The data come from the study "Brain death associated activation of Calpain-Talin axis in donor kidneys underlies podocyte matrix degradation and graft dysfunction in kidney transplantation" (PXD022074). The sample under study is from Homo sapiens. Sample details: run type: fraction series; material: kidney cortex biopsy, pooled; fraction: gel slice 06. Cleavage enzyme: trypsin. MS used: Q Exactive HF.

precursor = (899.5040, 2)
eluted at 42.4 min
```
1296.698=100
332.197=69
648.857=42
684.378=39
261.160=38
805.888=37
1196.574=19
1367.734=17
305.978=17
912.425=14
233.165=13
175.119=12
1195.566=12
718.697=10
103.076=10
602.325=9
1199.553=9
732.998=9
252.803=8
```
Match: LFAVAPNQNLKEQGLR [probable, 90%]
Precursor mass error: +2.1 ppm; Cleavages seen: 6 of 15; Source protein: Collagen alpha-2(VI) chain (COL6A2, P12110); Position in protein: 187-202; Organism: Homo sapiens; Neutral mass: 1796.993 Da; Residues the ladder does not order: L1-F2, P6-K11, E12-L15
Peak annotations:
```
1296.698=100 = y_11
332.197=69 = b_3
648.857=42 = y_11++
684.378=39 = y_12++
261.160=38 = b_2
805.888=37 = none
1196.574=19 = none
1367.734=17 = y_12
305.978=17 = none
912.425=14 = none
233.165=13 = a_2
175.119=12 = y_1
1195.566=12 = none
718.697=10 = none
103.076=10 = none
602.325=9 = y_5
1199.553=9 = none
732.998=9 = none
252.803=8 = none
```